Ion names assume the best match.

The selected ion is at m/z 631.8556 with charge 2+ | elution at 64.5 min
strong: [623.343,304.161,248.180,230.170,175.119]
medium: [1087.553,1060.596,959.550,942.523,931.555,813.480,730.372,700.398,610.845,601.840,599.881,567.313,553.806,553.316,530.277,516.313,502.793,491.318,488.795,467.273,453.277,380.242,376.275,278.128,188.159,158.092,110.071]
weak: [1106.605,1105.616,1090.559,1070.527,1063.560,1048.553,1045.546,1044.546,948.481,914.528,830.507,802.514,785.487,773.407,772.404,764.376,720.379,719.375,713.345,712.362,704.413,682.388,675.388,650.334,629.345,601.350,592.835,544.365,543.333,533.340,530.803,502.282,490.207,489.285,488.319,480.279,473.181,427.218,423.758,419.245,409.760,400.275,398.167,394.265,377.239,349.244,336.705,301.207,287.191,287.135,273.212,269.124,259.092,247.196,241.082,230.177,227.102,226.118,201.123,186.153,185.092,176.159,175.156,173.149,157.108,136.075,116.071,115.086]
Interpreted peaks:
175.12 y1 +R
304.16 y2 +E
730.37 y6
377.24 b1 +(tmt)-F
533.34 b2 +R
830.51 b5 +PSL
959.55 b6 +E
480.28 b6²⁺
157.11 y1-H2O
158.09 y1-NH3
287.14 y2-NH3
712.36 y6-H2O
713.35 y6-NH3
516.31 b2-NH3
700.40 b4-NH3
813.48 b5-NH3
942.52 b6-NH3
349.24 a1
802.51 a5
931.56 a6
623.34 prec-NH3²⁺
427.22 int. PSLE
230.17 whole tag
What it could be: {"(tmt)-FRPSLEER": "good"}
Modified residues: a TMT 6/10/11-plex tag on the N-terminus
Molecular formula: C53[13C]4H92N15[15N]O16
Monoisotopic mass: 1261.6982 Da
Mass error: -1.2 ppm
Intensity explained: 42%
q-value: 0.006
Measured neutral mass: 1261.697 Da
Order not shown by the fragments: P3-L5

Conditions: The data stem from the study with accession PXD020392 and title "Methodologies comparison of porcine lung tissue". The sample is from Sus scrofa domesticus. Sample conditions: material: lung tissue; tmt mix: control and hydrogen sulfide inhalation lung samples; fraction: fraction 4. Protease: trypsin. Note that the data were acquired on Orbitrap Fusion Lumos with HCD fragmentation.